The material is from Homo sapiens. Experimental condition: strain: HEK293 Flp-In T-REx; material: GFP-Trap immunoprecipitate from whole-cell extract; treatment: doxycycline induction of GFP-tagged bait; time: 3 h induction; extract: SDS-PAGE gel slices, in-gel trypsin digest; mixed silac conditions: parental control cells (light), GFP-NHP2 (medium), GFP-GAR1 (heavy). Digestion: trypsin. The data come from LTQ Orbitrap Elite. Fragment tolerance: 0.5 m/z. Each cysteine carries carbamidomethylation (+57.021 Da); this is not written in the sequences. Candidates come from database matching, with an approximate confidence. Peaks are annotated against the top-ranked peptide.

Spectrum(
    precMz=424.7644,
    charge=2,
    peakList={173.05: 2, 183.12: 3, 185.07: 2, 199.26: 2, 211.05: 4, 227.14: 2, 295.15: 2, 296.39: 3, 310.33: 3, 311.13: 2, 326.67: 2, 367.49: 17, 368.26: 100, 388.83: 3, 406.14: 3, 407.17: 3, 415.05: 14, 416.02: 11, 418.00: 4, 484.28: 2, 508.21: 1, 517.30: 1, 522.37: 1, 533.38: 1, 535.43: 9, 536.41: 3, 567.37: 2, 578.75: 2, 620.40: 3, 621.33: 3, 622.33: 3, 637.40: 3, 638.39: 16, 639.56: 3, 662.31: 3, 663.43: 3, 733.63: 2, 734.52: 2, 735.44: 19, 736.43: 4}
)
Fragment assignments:
mz,ion
735.44,y6
368.26,y6^2+
367.49,b3 +IR[+10.0083]S
567.37,b5 +LS
736.43,y6 isotope
Top candidate: IR[+10.0083]SLSPR[+10.0083]
Chance of being right: 0.30
Alternative assignments: LLSQFLK, 0.10; none of these, 0.60
The evidence is split between these peptides.
Neutral mass: 847.514 Da